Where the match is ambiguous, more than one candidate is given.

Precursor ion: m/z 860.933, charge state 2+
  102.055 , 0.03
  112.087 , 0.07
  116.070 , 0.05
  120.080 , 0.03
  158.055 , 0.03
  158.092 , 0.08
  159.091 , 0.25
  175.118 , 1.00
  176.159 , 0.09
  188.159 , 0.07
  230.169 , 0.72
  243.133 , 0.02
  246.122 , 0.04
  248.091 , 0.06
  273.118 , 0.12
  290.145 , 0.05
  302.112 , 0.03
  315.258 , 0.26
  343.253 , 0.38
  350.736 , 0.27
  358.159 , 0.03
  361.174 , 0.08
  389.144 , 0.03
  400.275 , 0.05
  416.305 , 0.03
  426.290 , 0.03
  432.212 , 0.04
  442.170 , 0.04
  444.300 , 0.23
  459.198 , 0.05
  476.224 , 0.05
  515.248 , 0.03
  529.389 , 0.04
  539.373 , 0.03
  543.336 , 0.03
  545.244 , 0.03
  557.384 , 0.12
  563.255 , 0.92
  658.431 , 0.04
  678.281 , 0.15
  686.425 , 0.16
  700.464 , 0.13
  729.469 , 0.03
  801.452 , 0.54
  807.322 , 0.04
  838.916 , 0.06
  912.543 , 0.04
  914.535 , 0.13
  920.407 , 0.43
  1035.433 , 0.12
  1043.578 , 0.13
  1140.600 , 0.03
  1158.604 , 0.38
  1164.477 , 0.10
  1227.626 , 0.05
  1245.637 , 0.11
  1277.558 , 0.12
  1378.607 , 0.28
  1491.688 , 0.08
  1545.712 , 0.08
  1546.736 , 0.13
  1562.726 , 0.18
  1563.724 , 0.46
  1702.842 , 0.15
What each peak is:
175.12  y1 +R
290.15  y2 +D
476.22  y3 +W
563.26  y4 +S
678.28  y5 +D
807.32  y6 +E
920.41  y7 +L
1035.43  y8 +D
1164.48  y9 +E
1277.56  y10 +L
1378.61  y11 +T
343.25  b1 +[TMT6plex]-L
444.30  b2 +T
557.38  b3 +L
686.43  b4 +E
801.45  b5 +D
914.54  b6 +L
1043.58  b7 +E
1158.60  b8 +D
1245.64  b9 +S
1546.74  b11 +WD
158.09  y1-NH3
273.12  y2-NH3
459.20  y3-NH3
545.24  y4-H2O
426.29  b2-H2O
539.37  b3-H2O
1140.60  b8-H2O
1227.63  b9-H2O
315.26  a1
416.31  a2
529.39  a3
658.43  a4
243.13  internal-LE
302.11  internal-WD
358.16  internal-LED
389.14  internal-DSW
102.06  immonium E
112.09  immonium R-NH3
159.09  immonium W
230.17  tag ion
Peptide matches:
1. [TMT6plex]-LTLEDLEDSWDR, 99%
PTMs: a TMT 6/10/11-plex tag on the N-terminus; Calculated mass: 1719.8518 Da; Share of listed intensity explained: 78%; Cleavages seen: 11 of 11; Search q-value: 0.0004; Protein's organism: Nematostella vectensis; Observed mass: 1719.851 Da; Residues whose order the peaks leave open: none

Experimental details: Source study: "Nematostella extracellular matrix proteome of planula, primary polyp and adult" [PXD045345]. Taxon: Nematostella vectensis. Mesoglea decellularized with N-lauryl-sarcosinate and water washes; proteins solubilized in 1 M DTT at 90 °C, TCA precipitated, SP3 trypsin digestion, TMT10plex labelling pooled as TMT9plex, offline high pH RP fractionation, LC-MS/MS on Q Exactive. Proteins were digested with trypsin. Data acquired on Q Exactive.